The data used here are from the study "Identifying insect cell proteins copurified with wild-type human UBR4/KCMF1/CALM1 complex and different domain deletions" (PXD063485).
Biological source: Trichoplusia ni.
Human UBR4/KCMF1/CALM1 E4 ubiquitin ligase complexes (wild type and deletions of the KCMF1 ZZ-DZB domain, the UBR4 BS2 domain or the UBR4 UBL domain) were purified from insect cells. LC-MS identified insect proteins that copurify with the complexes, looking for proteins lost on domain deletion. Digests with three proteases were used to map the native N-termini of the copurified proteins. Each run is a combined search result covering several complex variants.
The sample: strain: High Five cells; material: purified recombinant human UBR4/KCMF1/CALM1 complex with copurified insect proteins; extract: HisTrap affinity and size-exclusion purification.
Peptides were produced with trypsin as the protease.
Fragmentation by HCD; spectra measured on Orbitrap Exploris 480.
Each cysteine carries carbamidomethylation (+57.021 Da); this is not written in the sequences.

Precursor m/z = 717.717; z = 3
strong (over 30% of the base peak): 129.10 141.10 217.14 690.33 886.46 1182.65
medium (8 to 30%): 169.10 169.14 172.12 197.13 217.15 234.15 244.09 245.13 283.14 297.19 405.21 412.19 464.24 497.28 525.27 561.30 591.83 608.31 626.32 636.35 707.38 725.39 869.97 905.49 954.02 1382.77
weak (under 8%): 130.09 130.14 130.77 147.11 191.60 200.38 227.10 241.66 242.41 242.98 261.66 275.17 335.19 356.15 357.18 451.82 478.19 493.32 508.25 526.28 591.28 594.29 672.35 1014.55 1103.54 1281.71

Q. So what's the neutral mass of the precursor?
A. 2150.129 Da [(m/z − 1.00728) × 3].

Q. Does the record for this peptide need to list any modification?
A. No modification to report.

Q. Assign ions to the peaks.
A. 129.10 -> y_1-H2O; 130.09 -> y_1-NH3; 141.10 -> int(PA-CO); 147.11 -> y_1; 169.10 -> int(PA); 169.14 -> int(VP-CO); 197.13 -> int(VP); 217.14 -> a_2; 227.10 -> int(PE); 234.15 -> y_2; 244.09 -> int(NE); 245.13 -> b_2; 283.14 -> int(PAN); 297.19 -> int(PAK); 335.19 -> y_3; 356.15 -> int(PEE); 357.18 -> int(NEL); 412.19 -> int(PANE); 464.24 -> y_4; 493.32 -> int(PAKPV); 525.27 -> int(PANEL); 591.83 -> y_11++; 626.32 -> int(PANELT); 636.35 -> y_18+++; 690.33 -> y_6; 869.97 -> y_16++; 886.46 -> y_8; 905.49 -> y_17++; 954.02 -> y_18++; 1014.55 -> y_9; 1182.65 -> y_11; 1281.71 -> y_12; 1382.77 -> y_13

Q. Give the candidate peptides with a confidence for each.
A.
#1 MLPANELTVPAKPVPEETSK	almost certain, 99%